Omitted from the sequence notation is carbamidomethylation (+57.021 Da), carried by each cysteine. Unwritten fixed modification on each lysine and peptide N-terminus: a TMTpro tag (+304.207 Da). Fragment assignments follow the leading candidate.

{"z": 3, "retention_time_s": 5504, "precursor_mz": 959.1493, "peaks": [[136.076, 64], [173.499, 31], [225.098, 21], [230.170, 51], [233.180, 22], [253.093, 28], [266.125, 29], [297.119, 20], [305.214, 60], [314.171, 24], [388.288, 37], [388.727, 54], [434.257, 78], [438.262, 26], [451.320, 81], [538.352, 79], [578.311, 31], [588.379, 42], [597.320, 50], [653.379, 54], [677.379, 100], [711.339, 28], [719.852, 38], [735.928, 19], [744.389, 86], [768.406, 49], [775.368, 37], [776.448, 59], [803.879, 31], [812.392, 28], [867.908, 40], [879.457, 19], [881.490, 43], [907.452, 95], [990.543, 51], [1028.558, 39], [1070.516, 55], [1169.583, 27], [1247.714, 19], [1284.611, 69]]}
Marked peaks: 451.32 (y1 +K); 538.35 (y2 +S); 653.38 (y3 +D); 768.41 (y4 +D); 881.49 (y5 +L); 1028.56 (y6 +F); 434.26 (b1 +E); 597.32 (b2 +Y); 744.39 (b3 +F); 907.45 (b4 +Y); 1070.52 (b5 +Y); 1169.58 (b6 +V); 1284.61 (b7 +D); 711.34 (b8 2+ +H); 775.37 (b9 2+ +Q); 803.88 (b10 2+ +G); 867.91 (b11 2+ +Q); 879.46 (a4); 225.10 (internal DH-CO); 253.09 (internal DH); 266.13 (internal HQ); 136.08 (Imm-Y); 305.21 (intact tag)
Best match: EYFYYVDHQGQLFLDDSK, secure
Calculated monoisotopic mass: 2874.4362 Da
Precursor mass error: -3.5 ppm
Organism: Rattus norvegicus
Observed mass: 2874.426 Da
Order not fixed by the main ion series: none

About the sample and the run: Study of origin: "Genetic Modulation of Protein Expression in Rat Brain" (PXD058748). The sample under study is from Rattus norvegicus. Recorded for this sample: material: whole brain. The digest was prepared with trypsin. MS instrument: Orbitrap Fusion | fragmentation: HCD.